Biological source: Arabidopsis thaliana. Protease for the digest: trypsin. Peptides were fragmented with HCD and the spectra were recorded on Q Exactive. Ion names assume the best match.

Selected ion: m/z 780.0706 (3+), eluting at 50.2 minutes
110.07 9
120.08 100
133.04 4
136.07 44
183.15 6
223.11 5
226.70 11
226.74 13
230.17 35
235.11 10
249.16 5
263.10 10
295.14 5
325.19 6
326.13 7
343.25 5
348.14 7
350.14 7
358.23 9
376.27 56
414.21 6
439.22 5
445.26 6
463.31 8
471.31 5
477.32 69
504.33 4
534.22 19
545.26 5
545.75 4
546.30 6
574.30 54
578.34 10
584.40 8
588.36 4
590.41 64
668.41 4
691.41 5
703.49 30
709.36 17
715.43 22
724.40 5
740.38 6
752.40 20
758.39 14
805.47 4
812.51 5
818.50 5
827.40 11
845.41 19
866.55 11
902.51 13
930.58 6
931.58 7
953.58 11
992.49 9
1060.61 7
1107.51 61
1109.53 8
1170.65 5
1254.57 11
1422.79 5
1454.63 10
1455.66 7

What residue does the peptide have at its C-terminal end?
Residue: lysine (K).

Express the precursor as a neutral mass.
Applying (m/z − 1.00728) × 3 yields 2337.190 Da.

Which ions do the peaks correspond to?
376.27 = y1 +K(+229.16), 477.32 = y2 +T, 590.41 = y3 +I, 703.49 = y4 +I, 866.55 = y5 +Y, 953.58 = y6 +S, 358.23 = b1 +(+229.16)-Q, 445.26 = b2 +S, 574.30 = b3 +E, 758.39 = b5 +PS, 845.41 = b6 +S, 992.49 = b7 +F, 1107.51 = b8 +D, 1254.57 = b9 +F, 740.38 = b5-18, 827.40 = b6-18, 1454.63 = b11-18, 546.30 = a3, 235.11 = int SF, 263.10 = int FD, 350.14 = int SFD, 534.22 = int PSSFD, 120.08 = Imm-F, 136.07 = Imm-Y, 230.17 = intact tag

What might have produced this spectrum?
* (+229.16)-QSEPSSFDFMSYIITK(+229.16): very strong
Likely interfering peptide: (+229.16)-LQIMPGTAELC(+57.02)GFLDSK(+229.16)/3 at m/z 780.09, with 463.31 = y2, 471.31 = b2, 578.34 = y3, 584.40 = b3, 691.41 = y4, 715.43 = b4